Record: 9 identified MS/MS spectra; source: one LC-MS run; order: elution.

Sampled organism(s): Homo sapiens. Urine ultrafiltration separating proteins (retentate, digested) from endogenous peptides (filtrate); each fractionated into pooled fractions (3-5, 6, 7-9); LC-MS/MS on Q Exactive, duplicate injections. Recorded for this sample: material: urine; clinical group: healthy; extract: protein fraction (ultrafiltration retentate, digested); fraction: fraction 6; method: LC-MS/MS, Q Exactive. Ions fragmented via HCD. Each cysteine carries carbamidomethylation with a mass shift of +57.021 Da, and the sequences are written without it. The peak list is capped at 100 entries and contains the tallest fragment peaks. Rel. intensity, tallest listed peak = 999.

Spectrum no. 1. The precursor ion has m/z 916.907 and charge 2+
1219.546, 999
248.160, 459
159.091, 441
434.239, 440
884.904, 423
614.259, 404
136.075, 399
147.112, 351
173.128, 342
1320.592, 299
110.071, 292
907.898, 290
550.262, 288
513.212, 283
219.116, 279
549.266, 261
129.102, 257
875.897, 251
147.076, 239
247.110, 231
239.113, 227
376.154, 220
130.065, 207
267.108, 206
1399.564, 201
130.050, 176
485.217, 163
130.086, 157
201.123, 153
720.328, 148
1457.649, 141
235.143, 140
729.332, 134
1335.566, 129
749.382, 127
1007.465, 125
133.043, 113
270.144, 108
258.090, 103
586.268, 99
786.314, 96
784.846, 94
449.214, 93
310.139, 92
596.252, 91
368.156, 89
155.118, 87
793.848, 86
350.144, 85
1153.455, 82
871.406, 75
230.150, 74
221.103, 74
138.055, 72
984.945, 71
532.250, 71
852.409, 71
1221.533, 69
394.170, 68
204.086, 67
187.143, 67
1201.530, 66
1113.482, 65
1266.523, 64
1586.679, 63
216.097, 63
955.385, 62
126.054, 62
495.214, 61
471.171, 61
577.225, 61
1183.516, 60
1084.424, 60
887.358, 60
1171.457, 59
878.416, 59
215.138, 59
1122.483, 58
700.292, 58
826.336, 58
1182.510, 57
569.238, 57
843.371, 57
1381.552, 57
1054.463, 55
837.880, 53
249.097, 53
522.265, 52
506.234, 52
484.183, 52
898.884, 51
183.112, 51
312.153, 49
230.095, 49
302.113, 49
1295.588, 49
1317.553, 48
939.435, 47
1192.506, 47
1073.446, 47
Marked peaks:
* 147.11 = y1 +K
* 248.16 = y2 +T
* 434.24 = y3 +W
* 549.27 = y4 +D
* 749.38 = y6 +SI
* 878.42 = y7 +E
* 1007.47 = y8 +E
* 1122.48 = y9 +D
* 1219.55 = y10 +P
* 1320.59 = y11 +T
* 1457.65 = y12 +H
* 729.33 = y12++
* 1586.68 = y13 +E
* 793.85 = y13++
* 247.11 = b2 +M(ox)V
* 376.15 = b3 +E
* 513.21 = b4 +H
* 614.26 = b5 +T
* 826.34 = b7 +PD
* 955.39 = b8 +E
* 1084.42 = b9 +E
* 1171.46 = b10 +S
* 1399.56 = b12 +ID
* 700.29 = b12++
* 129.10 = y1-H2O
* 130.09 = y1-NH3
* 230.15 = y2-H2O
* 1201.53 = y10-H2O
* 720.33 = y12-H2O++
* 784.85 = y13-H2O++
* 183.11 = b2-CH4SO
* 312.15 = b3-CH4SO
* 449.21 = b4-CH4SO
* 550.26 = b5-CH4SO
* 596.25 = b5-H2O
* 577.23 = b10-H2O++
* 1266.52 = b11-H2O
* 1335.57 = b12-CH4SO
* 1381.55 = b12-H2O
* 219.12 = a2
* 485.22 = a4
* 586.27 = a5
* 884.90 = precursor-CH4SO++
* 907.90 = precursor-H2O++
* 173.13 = SI-CO internal
* 201.12 = SI internal
* 221.10 = HT-H2O internal
* 239.11 = HT internal
* 249.10 = EH-H2O internal
* 267.11 = EH internal
* 302.11 = DW internal
* 350.14 = EHT-H2O internal
* 368.16 = EHT internal
* 471.17 = PDEE internal
* 110.07 = imm. H
* 159.09 = imm. W
Top candidate: M(ox)VEHTPDEESIDWTK, very strong
Formula: C78H117N19O30S | Protein match: Vesicular integral-membrane protein VIP36 (LMAN2, Q12907) | Order taken from the database: M1-V2

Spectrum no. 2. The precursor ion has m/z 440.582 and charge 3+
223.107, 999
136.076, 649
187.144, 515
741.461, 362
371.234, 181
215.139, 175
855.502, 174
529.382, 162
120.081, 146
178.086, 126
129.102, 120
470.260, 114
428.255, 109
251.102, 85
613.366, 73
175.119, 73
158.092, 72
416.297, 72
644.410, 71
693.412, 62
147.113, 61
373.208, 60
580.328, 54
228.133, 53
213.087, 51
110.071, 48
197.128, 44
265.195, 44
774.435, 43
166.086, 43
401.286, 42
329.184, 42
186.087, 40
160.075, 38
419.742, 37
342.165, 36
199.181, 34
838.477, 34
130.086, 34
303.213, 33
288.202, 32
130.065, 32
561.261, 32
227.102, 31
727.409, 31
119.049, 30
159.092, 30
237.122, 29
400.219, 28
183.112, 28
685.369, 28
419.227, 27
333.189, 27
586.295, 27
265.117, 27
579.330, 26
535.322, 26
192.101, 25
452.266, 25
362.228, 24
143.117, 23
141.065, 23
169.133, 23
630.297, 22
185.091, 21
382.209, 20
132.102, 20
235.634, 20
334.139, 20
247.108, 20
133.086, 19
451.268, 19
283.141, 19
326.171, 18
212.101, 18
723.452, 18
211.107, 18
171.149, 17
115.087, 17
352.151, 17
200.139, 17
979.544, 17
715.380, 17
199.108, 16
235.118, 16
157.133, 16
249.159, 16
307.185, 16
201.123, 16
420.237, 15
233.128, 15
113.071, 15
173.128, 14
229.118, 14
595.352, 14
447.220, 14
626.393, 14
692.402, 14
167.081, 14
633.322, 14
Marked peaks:
* 147.11 = y1 +K
* 303.21 = y2 +R
* 416.30 = y3 +I
* 529.38 = y4 +L
* 265.20 = y4++
* 644.41 = y5 +D
* 741.46 = y6 +P
* 371.23 = y6++
* 855.50 = y7 +N
* 428.26 = y7++
* 535.32 = y9++ +TL
* 251.10 = b2 +SY
* 352.15 = b3 +T
* 129.10 = y1-H2O
* 130.09 = y1-NH3
* 200.14 = y3-NH3++
* 626.39 = y5-H2O
* 723.45 = y6-H2O
* 362.23 = y6-H2O++
* 838.48 = y7-NH3
* 419.74 = y7-NH3++
* 334.14 = b3-H2O
* 447.22 = b4-H2O
* 561.26 = b5-H2O
* 223.11 = a2
* 185.09 = PD-CO internal
* 187.14 = TL-CO internal
* 197.13 = TL-H2O internal
* 201.12 = DL-CO internal
* 212.10 = NP internal
* 213.09 = PD internal
* 215.14 = TL internal
* 228.13 = LN internal
* 229.12 = DL internal
* 237.12 = YT-CO internal
* 247.11 = YT-H2O internal
* 265.12 = YT internal
* 326.17 = PDL internal
* 329.18 = TLN internal
* 595.35 = PDLIR internal
* 136.08 = imm. Y
Top candidate: SYTLNPDLIRK, very strong
Formula: C59H98N16O18 | Protein match: Aminopeptidase N (ANPEP, P15144) | Order taken from the database: S1-Y2

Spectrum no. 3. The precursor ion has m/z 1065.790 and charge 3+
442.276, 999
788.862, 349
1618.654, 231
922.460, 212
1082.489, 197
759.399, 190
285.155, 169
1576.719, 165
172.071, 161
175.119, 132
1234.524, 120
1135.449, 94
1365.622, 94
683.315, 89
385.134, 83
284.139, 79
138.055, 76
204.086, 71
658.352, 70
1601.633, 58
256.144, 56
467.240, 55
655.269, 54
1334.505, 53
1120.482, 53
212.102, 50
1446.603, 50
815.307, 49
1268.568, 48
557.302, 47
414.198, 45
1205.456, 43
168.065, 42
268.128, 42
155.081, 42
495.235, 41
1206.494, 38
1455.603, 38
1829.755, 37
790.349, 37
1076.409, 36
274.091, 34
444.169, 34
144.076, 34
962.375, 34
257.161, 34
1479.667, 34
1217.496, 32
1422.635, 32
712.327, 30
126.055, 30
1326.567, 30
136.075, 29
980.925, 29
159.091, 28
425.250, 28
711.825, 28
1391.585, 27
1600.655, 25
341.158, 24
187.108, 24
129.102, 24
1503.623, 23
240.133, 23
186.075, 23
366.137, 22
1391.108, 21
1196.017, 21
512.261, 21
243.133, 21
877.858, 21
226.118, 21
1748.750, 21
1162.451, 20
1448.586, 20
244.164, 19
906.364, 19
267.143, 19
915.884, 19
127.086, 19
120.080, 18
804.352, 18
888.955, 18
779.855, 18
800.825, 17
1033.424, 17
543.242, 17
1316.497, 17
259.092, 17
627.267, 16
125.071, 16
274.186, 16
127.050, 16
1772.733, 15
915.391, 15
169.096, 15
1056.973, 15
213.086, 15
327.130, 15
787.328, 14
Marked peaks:
* 175.12 = y1 +R
* 274.19 = y2 +V
* 442.28 = y4 +PA
* 557.30 = y5 +D
* 658.35 = y6 +T
* 759.40 = y7 +T
* 922.46 = y8 +Y
* 1082.49 = y9 +C
* 1268.57 = y10 +W
* 1365.62 = y11 +P
* 683.32 = y11++
* 1422.64 = y12 +G
* 711.83 = y12++
* 1479.67 = y13 +G
* 1576.72 = y14 +P
* 788.86 = y14++
* 980.93 = y18++
* 1196.02 = y21++ +CRN
* 1326.57 = y23++ +NF
* 1455.60 = y25++ +EE
* 172.07 = b2 +NG
* 285.16 = b3 +L
* 414.20 = b4 +E
* 543.24 = b5 +E
* 804.35 = b7 +NF
* 1120.48 = b9 +CR
* 1234.52 = b10 +N
* 1446.60 = b12 +PD
* 1503.62 = b13 +G
* 1618.65 = b14 +D
* 1772.73 = b16 +PG
* 1829.76 = b17 +G
* 425.25 = y4-NH3
* 779.86 = y14-H2O++
* 267.14 = b3-H2O
* 268.13 = b3-NH3
* 787.33 = b7-NH3
* 1217.50 = b10-NH3
* 1600.66 = b14-H2O
* 1601.63 = b14-NH3
* 800.83 = b14-H2O++
* 877.86 = b16-H2O++
* 906.36 = b17-H2O++
* 144.08 = a2
* 257.16 = a3
* 127.09 = PG-CO internal
* 155.08 = PG internal
* 169.10 = PA internal
* 212.10 = NP internal
* 213.09 = PD internal
* 243.13 = LE internal
* 256.14 = PW-CO internal
* 259.09 = EE internal
* 284.14 = PW internal
* 327.13 = NPD internal
* 341.16 = GPW internal
* 385.13 = PDGD internal
* 444.17 = PWC internal
* 495.24 = PGGPW internal
* 655.27 = PGGPWC internal
* 120.08 = imm. F
* 136.08 = imm. Y
* 159.09 = imm. W
* 712.33 = y12++ isotope
Top candidate: NGLEENFCRNPDGDPGGPWCYTTDPAVR with an M+1 precursor, strong
Formula: C135H196N40O47S2 | Protein match: Hepatocyte growth factor-like protein (MST1, P26927) | Order taken from the database: N1-G2, N6-F7, C8-R9, P11-D12, P25-A26

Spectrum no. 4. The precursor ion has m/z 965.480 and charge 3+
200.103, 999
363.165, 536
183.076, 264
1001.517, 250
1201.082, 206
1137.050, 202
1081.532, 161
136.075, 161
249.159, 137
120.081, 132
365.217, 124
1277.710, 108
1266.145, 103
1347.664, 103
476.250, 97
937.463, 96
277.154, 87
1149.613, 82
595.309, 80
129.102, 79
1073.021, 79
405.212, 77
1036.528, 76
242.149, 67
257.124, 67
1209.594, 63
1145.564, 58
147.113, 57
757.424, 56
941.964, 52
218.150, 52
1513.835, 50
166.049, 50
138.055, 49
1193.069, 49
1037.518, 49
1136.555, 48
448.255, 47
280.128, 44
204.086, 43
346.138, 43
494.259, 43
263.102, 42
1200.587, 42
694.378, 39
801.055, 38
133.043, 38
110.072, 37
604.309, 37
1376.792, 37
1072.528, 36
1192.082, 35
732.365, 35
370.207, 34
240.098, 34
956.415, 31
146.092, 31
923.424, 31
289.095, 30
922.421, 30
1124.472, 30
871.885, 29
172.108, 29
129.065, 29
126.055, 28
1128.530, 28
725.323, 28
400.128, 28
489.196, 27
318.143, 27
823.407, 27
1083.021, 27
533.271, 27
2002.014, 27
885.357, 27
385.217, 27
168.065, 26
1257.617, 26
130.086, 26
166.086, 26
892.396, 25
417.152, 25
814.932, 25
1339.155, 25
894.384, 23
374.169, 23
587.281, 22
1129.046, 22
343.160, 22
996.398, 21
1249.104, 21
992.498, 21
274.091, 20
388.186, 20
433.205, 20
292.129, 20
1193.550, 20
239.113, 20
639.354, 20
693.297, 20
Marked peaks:
* 147.11 = y1 +K
* 218.15 = y2 +A
* 365.22 = y3 +F
* 494.26 = y4 +E
* 595.31 = y5 +T
* 694.38 = y6 +V
* 937.46 = y8 +NE
* 1036.53 = y9 +V
* 1149.61 = y10 +L
* 1277.71 = y11 +K
* 639.35 = y11++
* 1513.84 = y13 +HV
* 757.42 = y13++
* 814.93 = y14++ +D
* 2002.01 = y17 +PFE
* 1001.52 = y17++
* 1081.53 = y18++ +C
* 1145.56 = y19++ +Q
* 1209.59 = y20++ +Q
* 1347.66 = y22++ +YL
* 200.10 = b2 +AQ
* 363.17 = b3 +Y
* 476.25 = b4 +L
* 604.31 = b5 +Q
* 732.37 = b6 +Q
* 892.40 = b7 +C
* 1200.59 = b20++
* 129.10 = y1-H2O
* 130.09 = y1-NH3
* 1072.53 = y18-H2O++
* 1073.02 = y18-NH3++
* 1136.56 = y19-H2O++
* 1137.05 = y19-NH3++
* 1201.08 = y20-NH3++
* 1257.62 = y21-NH3++
* 1339.16 = y22-NH3++
* 183.08 = b2-NH3
* 346.14 = b3-NH3
* 587.28 = b5-NH3
* 1192.08 = b20-NH3++
* 172.11 = a2
* 448.26 = a4
* 242.15 = LQ internal
* 249.16 = YL-CO internal
* 257.12 = QQ internal
* 277.15 = YL internal
* 289.10 = QC internal
* 292.13 = QY internal
* 343.16 = VNE internal
* 370.21 = LQQ internal
* 374.17 = PFE internal
* 405.21 = QYL internal
* 417.15 = QQC internal
* 489.20 = PFED internal
* 533.27 = QYLQ internal
* 725.32 = PFEDHV internal
* 110.07 = imm. H
* 120.08 = imm. F
* 133.04 = imm. C(cam)
* 136.08 = imm. Y
Top candidate: AQYLQQCPFEDHVKLVNEVTEFAK with an M+1 precursor, strong
Formula: C130H197N33O40S | Protein match: Albumin (ALB, P02768) | Order taken from the database: A1-Q2, P8-E10, H12-V13, N17-E18

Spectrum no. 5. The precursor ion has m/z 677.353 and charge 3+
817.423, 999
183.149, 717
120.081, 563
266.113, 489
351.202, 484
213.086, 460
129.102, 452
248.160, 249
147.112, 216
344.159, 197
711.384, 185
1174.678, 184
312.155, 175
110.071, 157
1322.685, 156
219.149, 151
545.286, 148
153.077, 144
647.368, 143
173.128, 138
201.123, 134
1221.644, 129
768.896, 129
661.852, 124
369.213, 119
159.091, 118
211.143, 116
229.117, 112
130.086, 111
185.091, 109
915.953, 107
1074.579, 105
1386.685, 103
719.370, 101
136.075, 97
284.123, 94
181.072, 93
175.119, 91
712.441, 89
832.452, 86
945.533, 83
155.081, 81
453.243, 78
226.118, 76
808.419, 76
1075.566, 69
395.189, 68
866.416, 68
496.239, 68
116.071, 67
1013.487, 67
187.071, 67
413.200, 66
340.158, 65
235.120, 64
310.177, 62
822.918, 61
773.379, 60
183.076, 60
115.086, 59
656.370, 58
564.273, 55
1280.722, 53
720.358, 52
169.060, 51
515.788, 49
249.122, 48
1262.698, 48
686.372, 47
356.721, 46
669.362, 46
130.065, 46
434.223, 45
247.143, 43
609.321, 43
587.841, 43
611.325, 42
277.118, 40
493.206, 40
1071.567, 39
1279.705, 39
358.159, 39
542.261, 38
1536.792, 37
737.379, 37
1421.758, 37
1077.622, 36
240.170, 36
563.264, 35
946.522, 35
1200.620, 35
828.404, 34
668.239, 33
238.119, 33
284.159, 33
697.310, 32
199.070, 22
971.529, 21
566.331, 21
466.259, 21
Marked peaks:
* 147.11 = y1 +K
* 248.16 = y2 +T
* 434.22 = y4 +GE
* 563.26 = y5 +E
* 719.37 = y6 +R
* 832.45 = y7 +L
* 945.53 = y8 +L
* 1074.58 = y9 +E
* 1221.64 = y10 +F
* 611.33 = y10++
* 1322.69 = y11 +T
* 661.85 = y11++
* 1421.76 = y12 +V
* 711.38 = y12++
* 1536.79 = y13 +D
* 768.90 = y13++
* 817.42 = y14++ +P
* 187.07 = b2 +EG
* 284.12 = b3 +P
* 129.10 = y1-H2O
* 130.09 = y1-NH3
* 116.07 = y2-NH3++
* 808.42 = y14-H2O++
* 169.06 = b2-H2O
* 266.11 = b3-H2O
* 312.16 = PDV internal
* 413.20 = PDVT internal
* 120.08 = imm. F
Top candidate: EGPIPDVTFELLREGETK, very strong
Formula: C90H144N22O31 | Protein match: Alpha-1B-glycoprotein (A1BG, P04217) | Order taken from the database: E1-G2, G15-E16

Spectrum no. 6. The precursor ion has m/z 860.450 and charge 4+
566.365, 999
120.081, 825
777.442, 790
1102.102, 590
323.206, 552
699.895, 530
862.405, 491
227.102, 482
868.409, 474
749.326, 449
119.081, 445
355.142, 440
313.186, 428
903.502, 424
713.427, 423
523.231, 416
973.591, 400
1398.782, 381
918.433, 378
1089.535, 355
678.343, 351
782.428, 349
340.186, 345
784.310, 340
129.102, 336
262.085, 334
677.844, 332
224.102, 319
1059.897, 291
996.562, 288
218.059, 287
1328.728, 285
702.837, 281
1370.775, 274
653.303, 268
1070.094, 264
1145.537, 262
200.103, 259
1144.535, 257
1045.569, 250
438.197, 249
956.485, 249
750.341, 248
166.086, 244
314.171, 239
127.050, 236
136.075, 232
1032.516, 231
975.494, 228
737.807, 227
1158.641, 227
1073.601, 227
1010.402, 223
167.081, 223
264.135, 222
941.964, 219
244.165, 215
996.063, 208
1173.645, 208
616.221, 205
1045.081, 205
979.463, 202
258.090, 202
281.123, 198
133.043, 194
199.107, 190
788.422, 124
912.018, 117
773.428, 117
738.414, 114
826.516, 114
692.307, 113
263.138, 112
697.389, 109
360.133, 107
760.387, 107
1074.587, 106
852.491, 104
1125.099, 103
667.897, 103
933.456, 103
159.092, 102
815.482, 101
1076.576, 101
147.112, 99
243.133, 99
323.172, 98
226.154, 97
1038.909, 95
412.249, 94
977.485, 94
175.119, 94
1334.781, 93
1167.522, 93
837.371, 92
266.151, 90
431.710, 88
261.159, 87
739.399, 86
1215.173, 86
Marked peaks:
* 175.12 = y1 +R
* 1076.58 = y9
* 1398.78 = y12 +PPK
* 699.90 = y12++
* 773.43 = y13++ +F
* 903.50 = y15++ +FL
* 996.56 = y17++ +SV
* 1045.08 = y18++ +P
* 1073.60 = y19++ +G
* 1102.10 = y20++ +G
* 1158.64 = y21++ +L
* 1215.17 = y22++ +L
* 262.09 = b2 +TC
* 616.22 = b5 +PPC
* 784.31 = b7 +PA
* 1010.40 = b9 +PE
* 1334.78 = y12-CH4SO
* 667.90 = y12-CH4SO++
* 1070.09 = y20-CH4SO++
* 266.15 = PAP internal
* 323.21 = PPK internal
* 340.19 = PEL internal
* 355.14 = CPP internal
* 523.23 = PPCPA internal
* 120.08 = imm. F
* 133.04 = imm. C(cam)
Top candidate: TCPPCPAPELLGGPSVFLFPPKPKDTLM(ox)ISR, very strong
Formula: C156H248N38O43S3 | Order taken from the database: T1-C2, P3-C5, P6-A7, P8-E9, S15-V16, F17-L18, P20-K22, P23-S30

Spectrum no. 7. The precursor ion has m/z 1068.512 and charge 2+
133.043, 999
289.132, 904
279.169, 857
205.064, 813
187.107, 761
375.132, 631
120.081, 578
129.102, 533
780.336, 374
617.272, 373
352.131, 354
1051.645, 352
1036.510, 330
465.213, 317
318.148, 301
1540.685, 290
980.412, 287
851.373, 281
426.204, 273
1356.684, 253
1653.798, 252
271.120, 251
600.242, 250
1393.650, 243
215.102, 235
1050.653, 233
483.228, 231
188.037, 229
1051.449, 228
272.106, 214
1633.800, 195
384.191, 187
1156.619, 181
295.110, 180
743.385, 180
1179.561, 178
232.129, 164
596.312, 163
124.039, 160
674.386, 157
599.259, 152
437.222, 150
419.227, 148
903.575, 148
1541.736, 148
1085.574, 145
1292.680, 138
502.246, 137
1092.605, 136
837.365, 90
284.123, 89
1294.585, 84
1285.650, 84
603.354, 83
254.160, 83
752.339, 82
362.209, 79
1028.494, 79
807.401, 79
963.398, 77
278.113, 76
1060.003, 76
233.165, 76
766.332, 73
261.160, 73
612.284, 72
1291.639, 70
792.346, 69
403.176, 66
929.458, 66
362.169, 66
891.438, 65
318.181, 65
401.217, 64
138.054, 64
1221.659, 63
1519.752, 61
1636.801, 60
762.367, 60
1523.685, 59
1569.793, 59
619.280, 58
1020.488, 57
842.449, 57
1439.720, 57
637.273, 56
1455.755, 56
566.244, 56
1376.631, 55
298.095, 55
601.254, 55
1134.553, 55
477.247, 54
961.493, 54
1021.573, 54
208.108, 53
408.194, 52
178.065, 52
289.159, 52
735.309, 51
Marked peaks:
* 279.17 = y2 +FL
* 426.20 = y3 +M(ox)
* 483.23 = y4 +G
* 596.31 = y5 +L
* 743.39 = y6 +F
* 842.45 = y7 +V
* 1085.57 = y9 +KD
* 1156.62 = y10 +A
* 1285.65 = y11 +E
* 1356.68 = y12 +A
* 1519.75 = y13 +Y
* 1633.80 = y14 +N
* 215.10 = b2 +DV
* 375.13 = b3 +C
* 617.27 = b5 +KN
* 780.34 = b6 +Y
* 851.37 = b7 +A
* 980.41 = b8 +E
* 1051.45 = b9 +A
* 1179.56 = b10 +K
* 1294.59 = b11 +D
* 1393.65 = b12 +V
* 1540.69 = b13 +F
* 1653.80 = b14 +L
* 261.16 = y2-H2O
* 362.21 = y3-CH4SO
* 408.19 = y3-H2O
* 419.23 = y4-CH4SO
* 1021.57 = y9-CH4SO
* 1092.61 = y10-CH4SO
* 1221.66 = y11-CH4SO
* 1455.76 = y13-CH4SO
* 1569.79 = y14-CH4SO
* 599.26 = b5-H2O
* 600.24 = b5-NH3
* 963.40 = b8-NH3
* 1376.63 = b12-NH3
* 1523.69 = b13-NH3
* 187.11 = a2
* 752.34 = a6
* 1036.51 = precursor-CH4SO++
* 1060.00 = precursor-NH3++
* 205.06 = GM(ox) internal
* 278.11 = NY internal
* 289.13 = CK internal
* 295.11 = M(ox)F internal
* 318.15 = LGM(ox) internal
* 318.18 = FLG internal
* 352.13 = GM(ox)F internal
* 362.17 = DVF internal
* 403.18 = CKN internal
* 477.25 = KNYA internal
* 502.25 = VCKN internal
* 566.24 = CKNY internal
* 120.08 = imm. F
* 133.04 = imm. C(cam)
Top candidate: DVCKNYAEAKDVFLGM(ox)FL, very strong
Formula: C96H146N22O29S2 | Protein match: Albumin (ALB, P02768) | Order taken from the database: D1-V2, F17-L18

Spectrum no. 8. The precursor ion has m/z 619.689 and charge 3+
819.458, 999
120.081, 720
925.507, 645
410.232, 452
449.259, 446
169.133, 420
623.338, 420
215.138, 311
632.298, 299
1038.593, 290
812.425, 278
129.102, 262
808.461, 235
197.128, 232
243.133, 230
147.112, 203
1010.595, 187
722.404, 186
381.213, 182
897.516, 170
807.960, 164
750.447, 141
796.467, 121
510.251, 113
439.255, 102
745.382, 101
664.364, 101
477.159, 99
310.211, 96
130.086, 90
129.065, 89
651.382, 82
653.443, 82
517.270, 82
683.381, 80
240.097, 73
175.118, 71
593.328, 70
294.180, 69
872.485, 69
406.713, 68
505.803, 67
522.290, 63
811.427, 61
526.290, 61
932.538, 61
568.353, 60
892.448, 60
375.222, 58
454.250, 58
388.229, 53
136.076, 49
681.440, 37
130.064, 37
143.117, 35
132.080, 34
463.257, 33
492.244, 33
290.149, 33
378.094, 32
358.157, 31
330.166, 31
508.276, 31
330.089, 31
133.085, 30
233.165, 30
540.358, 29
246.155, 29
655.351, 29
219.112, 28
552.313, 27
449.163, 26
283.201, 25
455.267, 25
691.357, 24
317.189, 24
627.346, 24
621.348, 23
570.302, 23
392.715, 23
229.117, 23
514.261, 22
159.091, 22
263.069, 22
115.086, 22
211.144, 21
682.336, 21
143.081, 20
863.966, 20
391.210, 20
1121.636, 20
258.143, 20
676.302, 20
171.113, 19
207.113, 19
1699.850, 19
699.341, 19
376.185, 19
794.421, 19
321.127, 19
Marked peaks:
* 147.11 = y1 +K
* 294.18 = y2 +F
* 381.21 = y3 +S
* 510.25 = y4 +E
* 623.34 = y5 +L
* 722.40 = y6 +V
* 819.46 = y7 +P
* 410.23 = y7++
* 932.54 = y8 +L
* 750.45 = y13++
* 807.96 = y14++ +D
* 872.49 = y15++ +E
* 243.13 = b2 +LE
* 358.16 = b3 +D
* 627.35 = b5 +LR
* 812.43 = b7 +QG
* 406.71 = b7++
* 925.51 = b8 +L
* 463.26 = b8++
* 1038.59 = b9 +L
* 129.10 = y1-H2O
* 130.09 = y1-NH3
* 492.24 = y4-H2O
* 863.97 = y15-NH3++
* 794.42 = b7-H2O
* 454.25 = b8-H2O++
* 215.14 = a2
* 330.17 = a3
* 897.52 = a8
* 1010.60 = a9
* 143.12 = GL-CO internal
* 169.13 = PV-CO internal
* 171.11 = GL internal
* 197.13 = PV internal
* 211.14 = LP internal
* 229.12 = DL internal
* 310.21 = LPV internal
* 439.26 = PVLE internal
* 514.26 = EDLR internal
* 120.08 = imm. F
* 808.46 = y14++ isotope
Top candidate: LEDLRQGLLPVLESFK, very strong
Formula: C85H141N21O25 | Protein match: Apolipoprotein A-I (APOA1, P02647) | Order taken from the database: L4-R5, Q6-G7

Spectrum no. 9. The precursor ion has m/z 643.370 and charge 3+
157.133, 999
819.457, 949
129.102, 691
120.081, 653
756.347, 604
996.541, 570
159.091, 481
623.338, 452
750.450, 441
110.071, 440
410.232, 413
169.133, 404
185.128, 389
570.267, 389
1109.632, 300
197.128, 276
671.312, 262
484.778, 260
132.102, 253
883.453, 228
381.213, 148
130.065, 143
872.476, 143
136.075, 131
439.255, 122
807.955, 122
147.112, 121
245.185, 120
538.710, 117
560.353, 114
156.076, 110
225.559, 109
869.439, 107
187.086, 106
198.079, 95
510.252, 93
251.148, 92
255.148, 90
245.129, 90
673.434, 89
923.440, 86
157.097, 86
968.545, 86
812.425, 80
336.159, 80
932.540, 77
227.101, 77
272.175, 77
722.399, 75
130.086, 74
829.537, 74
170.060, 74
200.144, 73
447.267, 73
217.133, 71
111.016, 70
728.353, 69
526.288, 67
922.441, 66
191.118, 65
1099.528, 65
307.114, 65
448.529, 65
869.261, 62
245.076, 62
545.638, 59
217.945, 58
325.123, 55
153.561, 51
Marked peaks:
* 147.11 = y1 +K
* 381.21 = y3 +SF
* 510.25 = y4 +E
* 623.34 = y5 +L
* 722.40 = y6 +V
* 819.46 = y7 +P
* 410.23 = y7++
* 932.54 = y8 +L
* 750.45 = y13++
* 807.96 = y14++ +D
* 872.48 = y15++ +E
* 185.13 = b2 +AL
* 883.45 = b8
* 996.54 = b9 +L
* 1109.63 = b10 +L
* 129.10 = y1-H2O
* 130.09 = y1-NH3
* 157.13 = a2
* 968.55 = a9
* 169.13 = PV-CO internal
* 197.13 = PV internal
* 245.08 = ED internal
* 439.26 = PVLE internal
* 526.29 = PVLES internal
* 120.08 = imm. F
Top candidate: ALEDLRQGLLPVLESFK, very strong
Formula: C88H146N22O26 | Protein match: Apolipoprotein A-I (APOA1, P02647) | Order taken from the database: A1-L2, L5-G8, S15-F16